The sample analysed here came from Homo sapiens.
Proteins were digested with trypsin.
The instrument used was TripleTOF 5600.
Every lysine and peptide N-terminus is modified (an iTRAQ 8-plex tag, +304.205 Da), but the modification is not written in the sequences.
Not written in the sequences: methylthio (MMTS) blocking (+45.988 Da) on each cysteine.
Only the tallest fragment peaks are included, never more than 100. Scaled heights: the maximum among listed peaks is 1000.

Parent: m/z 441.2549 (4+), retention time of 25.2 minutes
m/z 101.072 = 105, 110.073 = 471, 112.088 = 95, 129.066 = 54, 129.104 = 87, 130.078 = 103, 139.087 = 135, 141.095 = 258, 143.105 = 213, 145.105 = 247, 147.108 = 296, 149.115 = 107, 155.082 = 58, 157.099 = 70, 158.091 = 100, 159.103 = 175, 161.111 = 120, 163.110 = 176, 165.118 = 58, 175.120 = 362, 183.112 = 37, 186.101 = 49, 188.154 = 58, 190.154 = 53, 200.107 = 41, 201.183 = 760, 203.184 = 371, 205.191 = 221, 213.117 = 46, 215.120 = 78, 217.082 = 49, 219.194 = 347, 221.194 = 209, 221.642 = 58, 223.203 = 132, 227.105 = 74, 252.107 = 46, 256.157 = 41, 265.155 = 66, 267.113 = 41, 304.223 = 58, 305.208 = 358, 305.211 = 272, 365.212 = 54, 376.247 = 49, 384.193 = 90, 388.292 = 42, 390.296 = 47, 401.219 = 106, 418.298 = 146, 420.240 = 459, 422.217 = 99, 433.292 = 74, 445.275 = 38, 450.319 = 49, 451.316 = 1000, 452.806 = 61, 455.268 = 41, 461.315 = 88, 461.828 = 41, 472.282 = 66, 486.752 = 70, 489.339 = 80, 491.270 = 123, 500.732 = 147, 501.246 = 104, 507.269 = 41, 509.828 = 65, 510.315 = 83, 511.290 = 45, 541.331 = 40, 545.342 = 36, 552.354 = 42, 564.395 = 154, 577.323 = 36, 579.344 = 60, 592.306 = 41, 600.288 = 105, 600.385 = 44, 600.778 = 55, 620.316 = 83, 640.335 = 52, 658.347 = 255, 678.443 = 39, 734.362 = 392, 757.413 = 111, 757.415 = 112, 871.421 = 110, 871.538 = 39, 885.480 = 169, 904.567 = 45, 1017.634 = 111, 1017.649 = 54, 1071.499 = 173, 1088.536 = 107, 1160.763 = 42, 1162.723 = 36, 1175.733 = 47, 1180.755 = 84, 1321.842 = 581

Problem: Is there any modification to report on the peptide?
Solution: Negative.

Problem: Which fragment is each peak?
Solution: 451.316 [y1], 564.395 [y2], 678.443 [y3], 221.642 [b1(2+)], 265.155 [b2(2+)], 658.347 [b3], 757.415 [b4], 885.480 [b5], 507.269 [b6(2+)], 511.290 [b2-H2O], 640.335 [b3-H2O], 101.072 [Imm-Q], 110.073 [Imm-H], 305.211 [intact tag]

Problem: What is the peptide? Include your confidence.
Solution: HSEVQQANLK (99%)

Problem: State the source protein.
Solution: Coatomer subunit beta' (COPB2, P35606), residues 319 to 328.